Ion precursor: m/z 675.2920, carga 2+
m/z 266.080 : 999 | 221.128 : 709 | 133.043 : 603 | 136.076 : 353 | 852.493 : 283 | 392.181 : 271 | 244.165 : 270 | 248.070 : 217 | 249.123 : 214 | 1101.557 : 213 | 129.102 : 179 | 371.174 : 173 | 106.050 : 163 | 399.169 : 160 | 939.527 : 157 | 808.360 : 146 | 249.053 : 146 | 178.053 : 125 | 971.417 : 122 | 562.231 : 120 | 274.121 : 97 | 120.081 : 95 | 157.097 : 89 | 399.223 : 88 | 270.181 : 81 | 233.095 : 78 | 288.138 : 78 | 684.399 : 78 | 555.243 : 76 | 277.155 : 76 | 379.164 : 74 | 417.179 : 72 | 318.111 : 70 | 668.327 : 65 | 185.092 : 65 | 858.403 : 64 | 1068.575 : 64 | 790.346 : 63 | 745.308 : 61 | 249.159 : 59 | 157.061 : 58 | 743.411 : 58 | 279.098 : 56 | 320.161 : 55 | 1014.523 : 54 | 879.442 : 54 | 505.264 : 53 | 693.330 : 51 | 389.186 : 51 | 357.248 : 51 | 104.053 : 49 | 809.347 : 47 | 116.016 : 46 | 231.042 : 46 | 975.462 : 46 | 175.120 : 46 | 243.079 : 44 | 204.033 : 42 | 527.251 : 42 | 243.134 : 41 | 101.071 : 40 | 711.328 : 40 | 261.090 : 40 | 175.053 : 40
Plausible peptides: {"EMGVYLDYIC[+57.0215]S": "near certain, 99%"}
Mods: carbamidomethylation on C10 | Chemical formula: C59H88N12O20S2 | Explained intensity: 48% | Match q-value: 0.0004 | Protein: Allophycocyanin beta chain (apcB, Q01952) | Species: Synechocystis sp. | Neutral mass: 1348.569 Da | Specificity: one end was not made by the enzyme
Peak assignments: 104.053 immonium M, 106.050 y1, 133.043 immonium C(cam), 136.076 immonium Y, 233.095 a2, 243.079 b2-H2O, 248.070 y2-H2O, 261.090 b2, 266.080 y2, 288.138 internal MGV, 318.111 b3, 320.161 internal GVY, 379.164 y3, 389.186 a4, 392.181 internal YLD, 399.169 b4-H2O, 417.179 b4, 505.264 internal LDYI, 555.243 internal YLDY, 562.231 b5-H2O, 693.330 b6, 790.346 b7-H2O, 808.360 b7, 971.417 b8

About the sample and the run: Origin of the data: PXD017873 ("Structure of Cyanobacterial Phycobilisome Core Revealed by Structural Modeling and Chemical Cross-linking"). Sample: Synechocystis sp. PCC 6803 substr. GT-S. The sample: treatment: BS3 chemical cross-linking. Protease: trypsin. Analysis was carried out on Q Exactive HF.